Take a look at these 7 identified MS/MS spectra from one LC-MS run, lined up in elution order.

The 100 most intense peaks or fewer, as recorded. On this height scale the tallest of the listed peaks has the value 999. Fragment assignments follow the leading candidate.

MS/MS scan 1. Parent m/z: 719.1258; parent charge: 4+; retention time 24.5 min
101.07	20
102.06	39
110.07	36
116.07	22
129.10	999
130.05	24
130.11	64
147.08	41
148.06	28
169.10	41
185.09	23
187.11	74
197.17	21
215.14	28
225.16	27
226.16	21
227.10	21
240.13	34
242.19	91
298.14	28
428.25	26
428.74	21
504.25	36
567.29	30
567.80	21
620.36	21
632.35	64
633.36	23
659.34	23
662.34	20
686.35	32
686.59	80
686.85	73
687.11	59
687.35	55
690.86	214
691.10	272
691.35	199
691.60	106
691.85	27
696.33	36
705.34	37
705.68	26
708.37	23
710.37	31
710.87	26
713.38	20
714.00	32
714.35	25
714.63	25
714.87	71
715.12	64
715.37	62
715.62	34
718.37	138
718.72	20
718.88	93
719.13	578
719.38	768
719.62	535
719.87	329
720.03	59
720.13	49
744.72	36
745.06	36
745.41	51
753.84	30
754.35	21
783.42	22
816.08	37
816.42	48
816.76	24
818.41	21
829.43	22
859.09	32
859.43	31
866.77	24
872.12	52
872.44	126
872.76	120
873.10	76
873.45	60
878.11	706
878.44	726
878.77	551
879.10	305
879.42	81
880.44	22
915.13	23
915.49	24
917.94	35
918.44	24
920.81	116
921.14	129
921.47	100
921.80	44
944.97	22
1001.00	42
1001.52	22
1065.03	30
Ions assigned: 101.07 is immonium Q; 102.06 is immonium E; 130.05 is y1-NH3; 147.08 is y1; 225.16 is b2-NH3; 242.19 is b2; 428.25 is b4; 428.74 is y7-NH3++; 504.25 is y4; 567.29 is y9++; 620.36 is b11++; 632.35 is y5; 633.36 is y5 iso1; 690.86 is y23++++; 691.10 is y23++++ iso1; 691.35 is y23++++ iso2; 691.60 is y23++++ iso3; 696.33 is y11++; 710.37 is b18+++; 714.63 is precursor-H2O++++; 714.87 is precursor-NH3++++; 715.12 is precursor-NH3++++ iso1; 744.72 is y18+++; 745.06 is y18+++ iso1; 753.84 is y12++; 816.08 is y20+++; 816.42 is y20+++ iso1; 859.09 is y21+++; 859.43 is y21+++ iso1; 878.11 is y22+++; 878.44 is y22+++ iso1; 878.77 is y22+++ iso2; 879.10 is y22+++ iso3; 917.94 is y15++; 918.44 is y15++ iso1; 920.81 is y23+++; 921.14 is y23+++ iso1; 921.47 is y23+++ iso2; 921.80 is y23+++ iso3; 1001.00 is b17++; 1065.03 is b18++
What it could be: {"IKGEVDRKLAEKDEEMEQIKRNSQ": "confident, 99%"}
Elemental formula: C119H205N37O43S; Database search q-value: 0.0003; Observed mass: 2872.474 Da

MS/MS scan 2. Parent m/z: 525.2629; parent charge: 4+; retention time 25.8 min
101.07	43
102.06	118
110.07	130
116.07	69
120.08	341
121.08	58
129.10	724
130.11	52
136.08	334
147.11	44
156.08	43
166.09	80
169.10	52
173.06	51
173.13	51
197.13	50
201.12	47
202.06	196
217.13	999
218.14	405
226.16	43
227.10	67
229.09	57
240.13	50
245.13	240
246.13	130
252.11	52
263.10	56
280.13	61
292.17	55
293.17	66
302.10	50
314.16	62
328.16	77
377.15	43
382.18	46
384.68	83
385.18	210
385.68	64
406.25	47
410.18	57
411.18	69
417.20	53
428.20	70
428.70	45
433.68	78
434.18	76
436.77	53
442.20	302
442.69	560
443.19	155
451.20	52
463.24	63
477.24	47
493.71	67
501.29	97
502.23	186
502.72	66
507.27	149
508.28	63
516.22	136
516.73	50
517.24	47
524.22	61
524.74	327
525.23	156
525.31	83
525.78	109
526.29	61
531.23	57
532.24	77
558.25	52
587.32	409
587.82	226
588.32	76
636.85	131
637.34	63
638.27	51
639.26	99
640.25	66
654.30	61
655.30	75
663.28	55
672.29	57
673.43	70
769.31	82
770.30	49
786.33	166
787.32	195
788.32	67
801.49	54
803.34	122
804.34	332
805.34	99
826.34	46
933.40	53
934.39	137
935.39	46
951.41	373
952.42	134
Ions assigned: 101.07 is immonium Q; 102.06 is immonium E; 136.08 is immonium Y; 436.77 is y8++; 501.29 is y9++; 587.32 is y11++; 587.82 is y11++ iso1; 588.32 is y11++ iso2; 636.85 is y12++; 663.28 is b6; 673.43 is y6; 801.49 is y7; 826.34 is b7
What it could be: {"M[Oxidation]GQKDSYVGDEAQSKRGIL": "probable, 90%"}
Elemental formula: C87H144N26O32S; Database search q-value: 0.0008; Observed mass: 2097.022 Da

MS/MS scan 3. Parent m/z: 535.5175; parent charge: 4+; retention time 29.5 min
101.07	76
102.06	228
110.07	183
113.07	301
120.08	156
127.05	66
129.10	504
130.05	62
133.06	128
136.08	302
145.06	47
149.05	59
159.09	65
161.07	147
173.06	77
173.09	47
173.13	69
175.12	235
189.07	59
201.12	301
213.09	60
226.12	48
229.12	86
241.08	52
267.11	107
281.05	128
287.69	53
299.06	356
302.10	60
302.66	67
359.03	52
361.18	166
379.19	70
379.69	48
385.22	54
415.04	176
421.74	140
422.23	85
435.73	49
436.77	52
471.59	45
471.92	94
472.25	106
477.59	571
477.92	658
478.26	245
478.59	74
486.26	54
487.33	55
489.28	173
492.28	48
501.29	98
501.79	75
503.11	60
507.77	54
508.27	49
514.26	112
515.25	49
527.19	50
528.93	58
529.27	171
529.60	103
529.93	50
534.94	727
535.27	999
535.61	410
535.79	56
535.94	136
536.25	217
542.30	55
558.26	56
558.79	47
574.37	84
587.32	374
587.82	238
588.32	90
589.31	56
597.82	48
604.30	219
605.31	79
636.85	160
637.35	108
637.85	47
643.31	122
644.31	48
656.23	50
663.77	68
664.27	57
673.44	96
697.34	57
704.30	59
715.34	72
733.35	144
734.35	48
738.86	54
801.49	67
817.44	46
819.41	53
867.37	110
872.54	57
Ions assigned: 101.07 is immonium Q; 102.06 is immonium E; 136.08 is immonium Y; 161.07 is a2; 189.07 is b2; 436.77 is y8++; 492.28 is y9-H2O++; 501.29 is y9++; 501.79 is y9++ iso1; 558.79 is y10++; 587.32 is y11++; 587.82 is y11++ iso1; 588.32 is y11++ iso2; 589.31 is y16+++; 636.85 is y12++; 637.35 is y12++ iso1; 637.85 is y12++ iso2; 673.44 is y6; 704.30 is b7; 801.49 is y7; 819.41 is y15++; 867.37 is b8; 872.54 is y8
What it could be: {"GMGQKDSYVGDEAQSKRGIL": "confident, 99%"}
Elemental formula: C89H147N27O32S; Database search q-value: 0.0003; Observed mass: 2138.041 Da

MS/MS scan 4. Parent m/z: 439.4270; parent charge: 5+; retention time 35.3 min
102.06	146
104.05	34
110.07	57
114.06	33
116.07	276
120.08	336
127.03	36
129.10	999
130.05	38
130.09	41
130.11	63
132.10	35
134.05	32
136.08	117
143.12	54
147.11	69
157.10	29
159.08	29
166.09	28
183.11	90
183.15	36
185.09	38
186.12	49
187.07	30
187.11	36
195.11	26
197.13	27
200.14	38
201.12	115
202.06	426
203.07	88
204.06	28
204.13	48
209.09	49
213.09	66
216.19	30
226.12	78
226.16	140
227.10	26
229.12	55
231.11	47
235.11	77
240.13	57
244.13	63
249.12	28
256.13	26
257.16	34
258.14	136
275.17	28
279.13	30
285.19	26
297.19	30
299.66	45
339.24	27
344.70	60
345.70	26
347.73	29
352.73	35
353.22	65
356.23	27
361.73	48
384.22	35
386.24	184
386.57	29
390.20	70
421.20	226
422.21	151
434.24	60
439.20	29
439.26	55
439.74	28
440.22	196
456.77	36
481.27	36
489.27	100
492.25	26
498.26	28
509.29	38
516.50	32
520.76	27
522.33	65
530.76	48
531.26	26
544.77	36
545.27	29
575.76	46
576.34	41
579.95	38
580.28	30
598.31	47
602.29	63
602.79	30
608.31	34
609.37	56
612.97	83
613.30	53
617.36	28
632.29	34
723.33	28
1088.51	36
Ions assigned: 102.06 is immonium E; 134.05 is y1; 136.08 is immonium Y; 187.07 is y2-H2O; 201.12 is a2; 229.12 is b2; 344.70 is y7++; 390.20 is y4; 456.77 is y9-H2O++; 489.27 is y5; 579.95 is y15+++; 580.28 is y15+++ iso1; 612.97 is y16+++; 613.30 is y16+++ iso1; 617.36 is y6; 632.29 is b10++
What it could be: {"IDKVDEERYDLEAKVGKAD": "probable, 90%"}
Elemental formula: C94H153N25O35; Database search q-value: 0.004; Observed mass: 2192.099 Da

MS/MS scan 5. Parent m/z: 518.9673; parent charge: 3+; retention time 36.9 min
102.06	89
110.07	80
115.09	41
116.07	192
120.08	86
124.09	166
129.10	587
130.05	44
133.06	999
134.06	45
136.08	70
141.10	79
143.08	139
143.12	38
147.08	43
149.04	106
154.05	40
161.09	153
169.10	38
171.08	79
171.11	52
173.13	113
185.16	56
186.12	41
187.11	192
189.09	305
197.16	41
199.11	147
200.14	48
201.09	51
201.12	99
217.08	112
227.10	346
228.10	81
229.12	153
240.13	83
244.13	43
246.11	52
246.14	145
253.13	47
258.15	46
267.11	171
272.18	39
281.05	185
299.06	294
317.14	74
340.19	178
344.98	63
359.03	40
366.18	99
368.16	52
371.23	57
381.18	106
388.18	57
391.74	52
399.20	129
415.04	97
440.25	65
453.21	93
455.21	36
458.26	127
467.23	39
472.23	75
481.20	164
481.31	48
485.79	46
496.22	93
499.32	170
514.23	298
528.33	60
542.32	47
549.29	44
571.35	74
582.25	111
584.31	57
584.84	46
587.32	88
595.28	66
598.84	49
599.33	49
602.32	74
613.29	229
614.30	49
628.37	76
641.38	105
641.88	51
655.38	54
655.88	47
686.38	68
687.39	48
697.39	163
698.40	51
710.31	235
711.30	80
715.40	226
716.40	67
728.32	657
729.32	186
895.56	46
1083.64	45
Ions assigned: 102.06 is immonium E; 133.06 is y1; 134.06 is y1 iso1; 161.09 is a2; 171.08 is b2-H2O; 189.09 is b2; 228.10 is b3-H2O; 229.12 is y2-NH3; 246.11 is b3; 246.14 is y2; 317.14 is b4; 340.19 is IPE internal; 388.18 is b5; 455.21 is y4-NH3; 472.23 is y4; 485.79 is b11++; 542.32 is b12++; 587.32 is b7; 655.38 is b14++; 655.88 is b14++ iso1; 686.38 is b8; 687.39 is b8 iso1; 1083.64 is b12
What it could be: {"STGAAKAVGKVIPELN": "confident, 99%"}
Elemental formula: C68H119N19O22; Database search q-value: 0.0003; Observed mass: 1553.880 Da

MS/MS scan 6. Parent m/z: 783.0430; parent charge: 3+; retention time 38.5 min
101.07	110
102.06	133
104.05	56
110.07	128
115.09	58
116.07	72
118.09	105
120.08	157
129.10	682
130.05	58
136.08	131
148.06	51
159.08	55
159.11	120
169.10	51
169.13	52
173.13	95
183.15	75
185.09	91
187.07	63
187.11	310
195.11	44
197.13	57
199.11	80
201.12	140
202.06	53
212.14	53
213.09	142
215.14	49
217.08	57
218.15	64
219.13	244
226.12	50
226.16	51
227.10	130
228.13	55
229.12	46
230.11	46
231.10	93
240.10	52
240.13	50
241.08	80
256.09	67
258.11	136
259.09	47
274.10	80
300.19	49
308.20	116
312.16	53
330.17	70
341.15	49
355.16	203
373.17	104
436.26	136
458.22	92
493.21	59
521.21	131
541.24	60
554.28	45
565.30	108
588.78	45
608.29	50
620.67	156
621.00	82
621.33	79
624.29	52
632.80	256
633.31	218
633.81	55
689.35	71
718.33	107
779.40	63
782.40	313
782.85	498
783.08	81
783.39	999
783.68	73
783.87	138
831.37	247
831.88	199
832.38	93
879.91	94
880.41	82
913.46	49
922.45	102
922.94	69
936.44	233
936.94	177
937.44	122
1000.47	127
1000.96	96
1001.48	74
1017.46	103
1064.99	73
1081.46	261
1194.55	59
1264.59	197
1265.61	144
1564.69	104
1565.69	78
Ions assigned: 101.07 is immonium Q; 102.06 is immonium E; 118.09 is y1; 136.08 is immonium Y; 201.12 is y2-H2O; 219.13 is y2; 230.11 is TGA internal; 256.09 is DTG-H2O internal; 274.10 is DTG internal; 308.20 is PPI internal; 330.17 is y3-H2O; 436.26 is PPIQ internal; 458.22 is y4-H2O; 565.30 is PPIQE internal; 608.29 is b12++; 718.33 is b14++; 831.37 is b16++; 831.88 is b16++ iso1; 832.38 is b16++ iso2; 879.91 is b17++; 880.41 is b17++ iso1; 936.44 is b18++; 936.94 is b18++ iso1; 937.44 is b18++ iso2; 1000.47 is b19++; 1000.96 is b19++ iso1; 1064.99 is b20++; 1564.69 is b15; 1565.69 is b15 iso1
What it could be: {"GDDTGAKVERADGYEPPIQETV": "probable, 90%"}
Elemental formula: C99H155N27O39; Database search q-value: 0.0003; Observed mass: 2346.107 Da

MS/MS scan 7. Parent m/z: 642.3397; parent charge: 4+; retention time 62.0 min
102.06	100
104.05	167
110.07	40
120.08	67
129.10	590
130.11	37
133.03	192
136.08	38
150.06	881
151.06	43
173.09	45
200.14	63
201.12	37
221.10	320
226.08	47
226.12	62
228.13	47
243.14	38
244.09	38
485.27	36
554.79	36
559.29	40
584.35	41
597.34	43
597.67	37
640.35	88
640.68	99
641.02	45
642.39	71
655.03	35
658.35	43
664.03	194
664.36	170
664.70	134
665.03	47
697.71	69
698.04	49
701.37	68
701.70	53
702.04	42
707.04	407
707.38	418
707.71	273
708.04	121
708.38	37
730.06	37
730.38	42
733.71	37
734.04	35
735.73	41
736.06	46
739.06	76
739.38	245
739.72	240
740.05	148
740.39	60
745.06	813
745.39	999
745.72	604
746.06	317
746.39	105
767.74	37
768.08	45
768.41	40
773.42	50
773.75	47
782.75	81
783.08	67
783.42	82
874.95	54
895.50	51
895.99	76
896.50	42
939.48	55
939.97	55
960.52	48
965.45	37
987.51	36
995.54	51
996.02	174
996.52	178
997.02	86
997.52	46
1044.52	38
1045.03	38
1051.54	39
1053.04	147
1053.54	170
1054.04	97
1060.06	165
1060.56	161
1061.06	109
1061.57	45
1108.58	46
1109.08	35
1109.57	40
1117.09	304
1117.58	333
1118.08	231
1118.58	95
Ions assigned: 102.06 is immonium E; 104.05 is immonium M; 110.07 is immonium H; 150.06 is y1; 151.06 is y1 iso1; 200.14 is NL-CO internal; 201.12 is VT internal; 221.10 is y2; 226.08 is EN-H2O internal; 226.12 is b2-NH3; 228.13 is NL internal; 243.14 is b2; 244.09 is EN internal; 485.27 is b4; 584.35 is b5; 597.34 is b15+++; 597.67 is b15+++ iso1; 640.35 is b16+++; 640.68 is b16+++ iso1; 641.02 is b16+++ iso2; 664.03 is b17+++; 664.36 is b17+++ iso1; 664.70 is b17+++ iso2; 665.03 is b17+++ iso3; 707.04 is b18+++; 707.38 is b18+++ iso1; 707.71 is b18+++ iso2; 708.04 is b18+++ iso3; 745.06 is b19+++; 745.39 is b19+++ iso1; 745.72 is b19+++ iso2; 746.06 is b19+++ iso3; 782.75 is b20+++; 783.08 is b20+++ iso1; 783.42 is b20+++ iso2; 895.50 is b15++; 995.54 is b17++; 1051.54 is b18-NH3++; 1060.06 is b18++; 1060.56 is b18++ iso1; 1061.06 is b18++ iso2; 1061.57 is b18++ iso3; 1108.58 is b19-NH3++; 1109.08 is b19-NH3++ iso1; 1109.57 is b19-NH3++ iso2; 1117.09 is b19++; 1117.58 is b19++ iso1; 1118.08 is b19++ iso2; 1118.58 is b19++ iso3
What it could be: {"KNLEVTVKDLQHRLDEAENLAM": "confident, 99%"}
Elemental formula: C109H184N32O37S; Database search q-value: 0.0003; Observed mass: 2565.330 Da

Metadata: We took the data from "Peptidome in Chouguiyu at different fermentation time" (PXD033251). The sample material stems from Siniperca chuatsi. The study profiles the peptidome of Chouguiyu, a traditional fermented mandarin fish, after 0, 4 and 8 days of fermentation, with three samples per time point. It aims to identify ACE inhibitory peptides, their precursor proteins, and the microbes whose proteases may form them. These peptides were analyzed without prior protease digestion. The fragmentation method was HCD, and the measurements were made on Q Exactive HF.